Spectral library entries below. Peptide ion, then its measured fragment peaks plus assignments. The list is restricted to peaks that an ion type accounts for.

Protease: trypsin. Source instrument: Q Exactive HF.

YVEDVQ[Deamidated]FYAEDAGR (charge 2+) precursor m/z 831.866
m/z=175.118; I=21; assignment=y1
m/z=235.143; I=100; assignment=a2
m/z=263.138; I=42; assignment=b2
m/z=303.176; I=32; assignment=y3
m/z=344.144; I=10; assignment=int VED
m/z=418.204; I=5; assignment=y4
m/z=507.206; I=17; assignment=b4
m/z=618.283; I=21; assignment=y6
m/z=781.346; I=29; assignment=y7
m/z=928.415; I=37; assignment=y8
m/z=1057.456; I=59; assignment=y9
m/z=1156.519; I=10; assignment=y10
m/z=1271.554; I=11; assignment=y11
m/z=1400.592; I=19; assignment=y12
m/z=1401.598; I=28; assignment=y12 M+1
Probability correct: 99%